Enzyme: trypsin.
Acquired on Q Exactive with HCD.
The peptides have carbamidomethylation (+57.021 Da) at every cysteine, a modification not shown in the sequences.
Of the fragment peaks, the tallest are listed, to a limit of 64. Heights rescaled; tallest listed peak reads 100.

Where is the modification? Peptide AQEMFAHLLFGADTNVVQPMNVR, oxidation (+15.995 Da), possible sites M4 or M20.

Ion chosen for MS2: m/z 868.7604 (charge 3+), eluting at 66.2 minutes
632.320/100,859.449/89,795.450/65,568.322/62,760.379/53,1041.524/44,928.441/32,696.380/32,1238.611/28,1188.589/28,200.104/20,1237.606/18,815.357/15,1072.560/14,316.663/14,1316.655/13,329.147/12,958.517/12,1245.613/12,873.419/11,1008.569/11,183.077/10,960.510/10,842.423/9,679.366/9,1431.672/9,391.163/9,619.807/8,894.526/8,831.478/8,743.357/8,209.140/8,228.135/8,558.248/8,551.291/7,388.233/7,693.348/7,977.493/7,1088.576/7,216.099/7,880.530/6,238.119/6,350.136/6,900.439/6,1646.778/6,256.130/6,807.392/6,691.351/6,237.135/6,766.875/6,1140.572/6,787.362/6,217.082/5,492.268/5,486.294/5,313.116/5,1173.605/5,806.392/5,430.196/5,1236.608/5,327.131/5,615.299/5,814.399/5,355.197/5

Supporting ion data: y5+ at 632.320, y6+ at 760.379 and y7+ at 859.449. Fit: M20, not M4. The modification is placed on M20, which gives AQEMFAHLLFGADTNVVQPM[+15.9949]NVR.

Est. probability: 99%
Annotated peaks:
183.077,b2-NH3+
200.104,b2+
216.099,internal-TN
217.082,internal-DT
228.135,internal-VQ
316.663,y5++
329.147,b3+
388.233,y3+
391.163,internal-FGAD
430.196,internal-DTNV
568.322,y5-CH4SO+
615.299,y5-NH3+
632.320,y5+
696.380,y6-CH4SO+
743.357,y6-NH3+
760.379,y6+
766.875,b14++
787.362,a7+
795.450,y7-CH4SO+
815.357,b7+
842.423,y7-NH3+
859.449,y7+
873.419,b16++
900.439,a8+
928.441,b8+
958.517,y8+
1008.569,y9-CH4SO+
1041.524,b9+
1072.560,y9+
1173.605,y10+
1188.589,b10+
1245.613,b11+
1316.655,b12+
1431.672,b13+
1646.778,b15+